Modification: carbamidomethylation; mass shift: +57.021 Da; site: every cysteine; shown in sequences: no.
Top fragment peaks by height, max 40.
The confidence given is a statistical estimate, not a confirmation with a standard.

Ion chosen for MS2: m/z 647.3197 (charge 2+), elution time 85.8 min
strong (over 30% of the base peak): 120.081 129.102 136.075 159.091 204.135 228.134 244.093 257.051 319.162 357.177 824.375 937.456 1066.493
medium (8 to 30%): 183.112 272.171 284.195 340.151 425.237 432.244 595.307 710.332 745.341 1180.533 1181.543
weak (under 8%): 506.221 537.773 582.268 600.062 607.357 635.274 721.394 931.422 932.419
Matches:
  INELNDYLDGK (0.99)
PTMs: none
Chemical formula: C56H88N14O21
Explained intensity: 71%
Cleavages seen: 9 of 10
Protein match: Aminopeptidase-like protein AC3.5 (AC3.5, Q17405)
Taxon: Caenorhabditis elegans
Ion assignments: 204.14: y_2; 319.16: y_3; 432.24: y_4; 595.31: y_5; 710.33: y_6; 824.38: y_7; 937.46: y_8; 1066.49: y_9; 1180.53: y_10; 228.13: b_2; 357.18: b_3; 129.10: y_1-H2O; 582.27: y_10-NH3 2+; 340.15: b_3-NH3; 244.09: internal-NE; 506.22: internal-LNDY; 136.08: imm(Y); 1181.54: y_10 13C

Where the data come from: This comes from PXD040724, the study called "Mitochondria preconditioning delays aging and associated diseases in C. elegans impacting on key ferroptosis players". Derived from Caenorhabditis elegans. The study asks whether mild iron depletion, through frataxin silencing or the iron chelator bipyridine, protects C. elegans against hypoxia-, age- and proteotoxicity-induced neuromuscular decline, possibly by counteracting ferroptosis. Proteomics of worm lysates was used to examine the mechanism. About 4000 worms per sample lysed with a TissueLyser II, in-solution tryptic digestion, micro-SPE clean-up, LC-MS/MS on a Q Exactive. Peptides were produced with trypsin as the protease. The peptides were measured on Q Exactive.